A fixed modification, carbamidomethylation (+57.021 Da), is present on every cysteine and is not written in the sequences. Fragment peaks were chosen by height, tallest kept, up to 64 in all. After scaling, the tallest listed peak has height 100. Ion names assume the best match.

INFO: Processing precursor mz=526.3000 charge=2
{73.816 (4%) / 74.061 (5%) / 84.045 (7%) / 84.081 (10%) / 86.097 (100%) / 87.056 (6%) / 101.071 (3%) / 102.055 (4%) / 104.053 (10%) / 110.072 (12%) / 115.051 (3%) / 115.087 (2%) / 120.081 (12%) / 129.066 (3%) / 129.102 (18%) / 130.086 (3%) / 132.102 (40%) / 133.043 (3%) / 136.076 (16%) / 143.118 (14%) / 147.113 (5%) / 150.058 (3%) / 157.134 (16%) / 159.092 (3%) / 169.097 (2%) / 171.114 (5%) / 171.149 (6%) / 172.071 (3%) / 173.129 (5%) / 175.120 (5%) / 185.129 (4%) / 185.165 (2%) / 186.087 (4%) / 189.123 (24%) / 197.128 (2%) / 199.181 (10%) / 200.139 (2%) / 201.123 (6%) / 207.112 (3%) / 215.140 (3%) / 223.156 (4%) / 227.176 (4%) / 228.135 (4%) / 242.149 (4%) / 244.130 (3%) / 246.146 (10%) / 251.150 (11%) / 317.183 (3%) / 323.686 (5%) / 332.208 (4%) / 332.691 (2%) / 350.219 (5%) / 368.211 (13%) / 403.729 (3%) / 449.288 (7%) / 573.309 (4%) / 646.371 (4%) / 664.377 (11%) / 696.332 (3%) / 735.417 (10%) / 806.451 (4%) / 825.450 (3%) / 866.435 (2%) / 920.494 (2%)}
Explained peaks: imm(L/I) (86.097); y1 (132.102); y2 (189.123); b7++ (368.211); imm(H) (110.072); b6 (664.377); b2 (251.150); y3 (246.146); b7 (735.417); b4 (449.288); int. VT (201.123); imm(N) (87.056); b3 (350.219); b6-H2O++ (323.686); y2-H2O (171.114); int. VT-CO (173.129); imm(T) (74.061); int. NA (186.087); b3-H2O (332.208); y3-H2O (228.135); b8 (806.451); a2 (223.156); b6-H2O (646.371); int. GG (115.051); int. AG (129.066); int. AG-CO (101.071); b8++ (403.729); y4 (317.183); b6++ (332.691); b10 (920.494)
Putative IDs:
1) HLVVTNAAGGL | secure
PTMs: none
Monoisotopic mass: 1050.5822 Da
Error: +3.1 ppm
Cleavages seen: 8 of 10
Protein: Purine nucleoside phosphorylase (NEMVEDRAFT_v1g207799, A7S700)
Residues: 121-131
Precursor neutral mass: 1050.585 Da
Peptide ends: one end was not made by the enzyme
Residues the ladder does not order: H1-L2, T5-N6

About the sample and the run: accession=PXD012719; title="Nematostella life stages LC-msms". Sample organism: Nematostella vectensis. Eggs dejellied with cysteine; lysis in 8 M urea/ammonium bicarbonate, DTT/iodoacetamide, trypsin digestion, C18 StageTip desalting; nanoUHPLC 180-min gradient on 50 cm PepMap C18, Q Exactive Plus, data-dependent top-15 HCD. enzyme=trypsin. Fragmentation = HCD.